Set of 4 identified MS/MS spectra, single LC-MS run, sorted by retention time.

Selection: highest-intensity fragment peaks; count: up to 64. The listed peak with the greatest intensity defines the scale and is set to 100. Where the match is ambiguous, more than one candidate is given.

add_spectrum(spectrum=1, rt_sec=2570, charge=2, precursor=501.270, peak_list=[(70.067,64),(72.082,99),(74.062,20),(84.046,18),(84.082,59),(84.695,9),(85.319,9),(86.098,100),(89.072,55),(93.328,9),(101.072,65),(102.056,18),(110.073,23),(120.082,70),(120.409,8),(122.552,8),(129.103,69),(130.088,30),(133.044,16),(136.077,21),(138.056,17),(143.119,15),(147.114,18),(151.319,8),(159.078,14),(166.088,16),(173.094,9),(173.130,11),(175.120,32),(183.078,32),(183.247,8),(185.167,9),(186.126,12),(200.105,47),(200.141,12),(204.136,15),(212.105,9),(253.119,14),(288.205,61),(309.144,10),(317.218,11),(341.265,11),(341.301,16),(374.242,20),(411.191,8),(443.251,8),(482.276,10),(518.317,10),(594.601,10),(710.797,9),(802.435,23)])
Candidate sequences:
1. AQAEVEGLGK | fairly confident
Explained intensity: 50%
Annotation: 147.114 -> y1 | 204.136 -> y2 | 317.218 -> y3 | 374.242 -> y4 | 802.435 -> y8 | 200.105 -> b2 | 129.103 -> y1-H2O | 130.088 -> y1-NH3 | 186.126 -> y2-H2O | 183.078 -> b2-NH3 | 72.082 -> V immonium | 84.046 -> E-H2O immonium | 84.082 -> K-NH3 immonium | 86.098 -> L/I immonium | 101.072 -> Q immonium | 102.056 -> E immonium

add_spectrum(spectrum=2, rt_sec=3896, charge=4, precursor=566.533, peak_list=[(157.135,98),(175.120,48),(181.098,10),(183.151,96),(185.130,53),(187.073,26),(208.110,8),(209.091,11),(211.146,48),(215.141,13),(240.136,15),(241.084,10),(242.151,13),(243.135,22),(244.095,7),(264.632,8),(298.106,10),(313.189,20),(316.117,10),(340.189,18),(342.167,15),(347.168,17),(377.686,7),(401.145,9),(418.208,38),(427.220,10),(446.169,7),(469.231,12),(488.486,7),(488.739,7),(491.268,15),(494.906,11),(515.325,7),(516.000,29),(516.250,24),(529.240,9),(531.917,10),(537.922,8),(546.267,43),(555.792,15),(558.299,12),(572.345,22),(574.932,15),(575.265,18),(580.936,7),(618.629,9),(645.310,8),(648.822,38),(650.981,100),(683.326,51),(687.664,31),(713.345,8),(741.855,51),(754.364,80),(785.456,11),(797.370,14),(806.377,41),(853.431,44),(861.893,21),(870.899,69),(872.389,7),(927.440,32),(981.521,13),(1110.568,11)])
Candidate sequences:
1. ALQPLEEGEGEEKVAHQAGDR | confident
Explained intensity: 83%
Annotation: 175.120 -> y1 | 347.168 -> y3 | 418.208 -> y4 | 546.267 -> y5 | 683.326 -> y6 | 342.167 -> y6²⁺ | 754.364 -> y7 | 377.686 -> y7²⁺ | 853.431 -> y8 | 427.220 -> y8²⁺ | 981.521 -> y9 | 491.268 -> y9²⁺ | 1110.568 -> y10 | 555.792 -> y10²⁺ | 648.822 -> y12²⁺ | 713.345 -> y13²⁺ | 741.855 -> y14²⁺ | 494.906 -> y14³⁺ | 806.377 -> y15²⁺ | 537.922 -> y15³⁺ | 870.899 -> y16²⁺ | 580.936 -> y16³⁺ | 927.440 -> y17²⁺ | 618.629 -> y17³⁺ | 650.981 -> y18³⁺ | 488.486 -> y18⁴⁺ | 185.130 -> b2 | 313.189 -> b3 | 529.240 -> y5-NH3 | 264.632 -> y5-H2O²⁺ | 797.370 -> y15-H2O²⁺ | 861.893 -> y16-H2O²⁺ | 157.135 -> a2 | 183.151 -> int PL-CO | 187.073 -> int EG | 211.146 -> int PL | 215.141 -> int LE-CO | 242.151 -> int LQ | 243.135 -> int LE | 244.095 -> int GEG | 298.106 -> int EEG-H2O | 316.117 -> int EEG | 340.189 -> int PLE | 469.231 -> int PLEE | 488.739 -> y18⁴⁺ isotope

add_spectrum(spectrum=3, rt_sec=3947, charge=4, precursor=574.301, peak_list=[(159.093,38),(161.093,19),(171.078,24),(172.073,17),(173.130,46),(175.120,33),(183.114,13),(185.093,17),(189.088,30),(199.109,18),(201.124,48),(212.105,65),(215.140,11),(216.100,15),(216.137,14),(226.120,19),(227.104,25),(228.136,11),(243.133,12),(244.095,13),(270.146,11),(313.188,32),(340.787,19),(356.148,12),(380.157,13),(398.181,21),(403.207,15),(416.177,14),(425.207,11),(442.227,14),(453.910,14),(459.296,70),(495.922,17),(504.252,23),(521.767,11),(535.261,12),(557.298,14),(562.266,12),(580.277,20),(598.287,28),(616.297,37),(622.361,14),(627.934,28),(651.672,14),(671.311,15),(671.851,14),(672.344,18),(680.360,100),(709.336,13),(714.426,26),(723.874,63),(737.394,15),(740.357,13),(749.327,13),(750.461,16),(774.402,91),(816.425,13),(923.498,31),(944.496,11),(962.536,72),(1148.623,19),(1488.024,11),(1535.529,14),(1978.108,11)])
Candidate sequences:
1. VTSTSGTITSPNWPDKYPSKK | fairly confident
Explained intensity: 59%
Annotation: 459.296 -> y4 | 622.361 -> y5 | 750.461 -> y6 | 962.536 -> y8 | 1148.623 -> y9 | 680.360 -> y11²⁺ | 453.910 -> y11³⁺ | 723.874 -> y12²⁺ | 774.402 -> y13²⁺ | 201.124 -> b2 | 671.851 -> y11-NH3²⁺ | 944.496 -> y17-H2O²⁺ | 183.114 -> b2-H2O | 270.146 -> b3-H2O | 616.297 -> b7-H2O | 173.130 -> a2 | 161.093 -> int TS-CO | 171.078 -> int TS-H2O | 185.093 -> int SP | 189.088 -> int TS | 212.105 -> int PN | 215.140 -> int TI | 216.137 -> int SK | 313.188 -> int PSK | 504.252 -> int PDKY | 159.093 -> W immonium

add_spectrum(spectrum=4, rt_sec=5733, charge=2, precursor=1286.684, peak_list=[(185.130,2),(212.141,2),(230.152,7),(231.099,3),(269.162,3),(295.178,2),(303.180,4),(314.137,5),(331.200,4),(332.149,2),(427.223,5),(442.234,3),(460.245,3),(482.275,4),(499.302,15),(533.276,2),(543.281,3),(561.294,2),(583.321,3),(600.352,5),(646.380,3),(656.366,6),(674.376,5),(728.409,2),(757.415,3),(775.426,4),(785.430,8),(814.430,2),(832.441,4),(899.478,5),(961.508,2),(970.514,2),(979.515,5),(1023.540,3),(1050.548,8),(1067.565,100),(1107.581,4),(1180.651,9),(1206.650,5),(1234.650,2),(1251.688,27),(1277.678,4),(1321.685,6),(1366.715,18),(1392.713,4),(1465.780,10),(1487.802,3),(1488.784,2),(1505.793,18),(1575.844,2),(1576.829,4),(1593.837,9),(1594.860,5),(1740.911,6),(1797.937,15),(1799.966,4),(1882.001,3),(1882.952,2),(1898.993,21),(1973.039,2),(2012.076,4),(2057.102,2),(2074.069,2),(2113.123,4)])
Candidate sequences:
1. TKTETITGFQVDAIPANGQTPVQR | confident
Explained intensity: 93%
Annotation: 303.180 -> y2 | 499.302 -> y4 | 600.352 -> y5 | 728.409 -> y6 | 785.430 -> y7 | 899.478 -> y8 | 970.514 -> y9 | 1067.565 -> y10 | 1180.651 -> y11 | 1251.688 -> y12 | 1366.715 -> y13 | 1465.780 -> y14 | 1593.837 -> y15 | 1740.911 -> y16 | 1797.937 -> y17 | 1898.993 -> y18 | 2012.076 -> y19 | 2113.123 -> y20 | 230.152 -> b2 | 331.200 -> b3 | 460.245 -> b4 | 561.294 -> b5 | 674.376 -> b6 | 775.426 -> b7 | 832.441 -> b8 | 979.515 -> b9 | 1107.581 -> b10 | 1206.650 -> b11 | 1321.685 -> b12 | 1392.713 -> b13 | 1505.793 -> b14 | 1973.039 -> b19 | 2074.069 -> b20 | 482.275 -> y4-NH3 | 583.321 -> y5-NH3 | 1050.548 -> y10-NH3 | 1234.650 -> y12-NH3 | 1575.844 -> y15-H2O | 1576.829 -> y15-NH3 | 212.141 -> b2-H2O | 442.234 -> b4-H2O | 543.281 -> b5-H2O | 656.366 -> b6-H2O | 757.415 -> b7-H2O | 814.430 -> b8-H2O | 961.508 -> b9-H2O | 1487.802 -> b14-H2O | 1488.784 -> b14-NH3 | 646.380 -> a6 | 1277.678 -> precursor-H2O²⁺ | 185.130 -> int AI | 231.099 -> int TE | 314.137 -> int TET-H2O | 332.149 -> int TET

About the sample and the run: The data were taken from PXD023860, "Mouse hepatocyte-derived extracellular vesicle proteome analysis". The sample material stems from Mus musculus. Study of the proteome of extracellular vesicles released by wild-type mouse AML12 hepatocytes, examining fibronectin (FN1) as an EV constituent. EVs were purified from serum-free conditioned medium by differential ultracentrifugation and analysed by shotgun proteomics; no comparison groups are present in the deposited runs. EVs from 48 h serum-free AML12 conditioned medium by sequential centrifugation and double 100,000 g ultracentrifugation; Rapigest lysis, reduction, alkylation, trypsin digestion; nanoLC-MS/MS on Q Exactive, positive mode, top-10 DDA, m/z 400-1600. Conditions of this sample: strain: AML12; material: extracellular vesicles from hepatocyte conditioned medium; genotype: wild type; medium: serum-free medium; time: 48 h conditioning; extract: ultracentrifugation EV pellet. The proteins had been digested by trypsin. Instrument for these spectra: Q Exactive.